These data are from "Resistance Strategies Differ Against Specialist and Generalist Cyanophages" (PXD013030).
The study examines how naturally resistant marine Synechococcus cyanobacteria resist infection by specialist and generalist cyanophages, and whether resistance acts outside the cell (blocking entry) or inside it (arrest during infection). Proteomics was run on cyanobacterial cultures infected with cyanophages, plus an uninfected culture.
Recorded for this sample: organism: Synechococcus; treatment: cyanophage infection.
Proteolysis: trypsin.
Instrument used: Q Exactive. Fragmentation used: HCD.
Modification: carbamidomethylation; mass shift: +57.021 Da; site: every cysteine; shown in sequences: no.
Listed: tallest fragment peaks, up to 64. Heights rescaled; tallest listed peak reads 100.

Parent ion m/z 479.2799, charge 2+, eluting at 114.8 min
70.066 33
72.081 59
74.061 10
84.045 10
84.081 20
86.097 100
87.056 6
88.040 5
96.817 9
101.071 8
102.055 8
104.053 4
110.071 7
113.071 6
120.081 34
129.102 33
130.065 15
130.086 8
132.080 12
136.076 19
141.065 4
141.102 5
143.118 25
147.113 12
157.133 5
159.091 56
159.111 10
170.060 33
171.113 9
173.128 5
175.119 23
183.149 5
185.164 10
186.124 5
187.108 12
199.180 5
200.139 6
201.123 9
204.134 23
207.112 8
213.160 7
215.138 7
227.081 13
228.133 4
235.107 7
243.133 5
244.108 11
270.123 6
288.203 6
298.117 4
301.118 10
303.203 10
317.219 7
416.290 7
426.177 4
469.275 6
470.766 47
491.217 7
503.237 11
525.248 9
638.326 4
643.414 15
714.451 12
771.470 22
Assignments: 72.081 imm V | 84.081 imm K-NH3 | 86.097 imm L/I | 129.102 y1-H2O | 130.086 y1-NH3 | 143.118 internal AV-CO | 147.113 y1 | 159.091 imm W | 171.113 internal AV | 185.164 internal VL-CO | 186.124 y2-H2O | 187.108 y2-NH3 | 204.134 y2 | 213.160 internal VL | 228.133 internal GAV | 244.108 b2 | 303.203 y3 | 416.290 y4 | 470.766 p-NH3²⁺ | 643.414 y7 | 714.451 y8 | 771.470 y9
Sequence: WGAGAVLVGK - 99%
Calculated monoisotopic mass: 956.5444 Da | Intensity explained: 55% | Bond coverage: 7 of 9 | Observed mass: 956.545 Da | Peptide ends: one end was not made by the enzyme | Residues whose order the peaks leave open: G4-V6